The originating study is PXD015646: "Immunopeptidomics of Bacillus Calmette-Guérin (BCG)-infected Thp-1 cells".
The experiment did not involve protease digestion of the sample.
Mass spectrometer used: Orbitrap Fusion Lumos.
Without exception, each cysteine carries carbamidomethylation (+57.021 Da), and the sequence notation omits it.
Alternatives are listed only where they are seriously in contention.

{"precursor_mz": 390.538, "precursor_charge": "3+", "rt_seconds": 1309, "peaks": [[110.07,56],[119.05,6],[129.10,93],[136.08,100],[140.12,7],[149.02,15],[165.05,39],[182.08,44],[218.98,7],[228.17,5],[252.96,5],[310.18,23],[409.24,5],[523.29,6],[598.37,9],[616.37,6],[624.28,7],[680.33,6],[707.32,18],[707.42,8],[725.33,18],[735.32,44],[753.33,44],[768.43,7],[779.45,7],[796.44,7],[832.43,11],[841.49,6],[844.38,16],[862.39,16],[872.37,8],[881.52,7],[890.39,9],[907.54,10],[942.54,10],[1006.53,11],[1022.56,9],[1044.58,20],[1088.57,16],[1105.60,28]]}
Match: M[Oxidation]DKKQNVKY, probability 99%
Modified residues: oxidation on M1 | Share of listed intensity explained: 27% | Bonds covered: 7 of 8 | Precursor neutral mass: 1168.592 Da
Fragment assignments: 136.08 [immonium Y]; 182.08 [y(1)+]; 310.18 [y(2)+]; 907.54 [y(7)+]; 1022.56 [y(8)+]; 779.45 [y(6)+]; 523.29 [y(4)+]; 409.24 [y(3)+]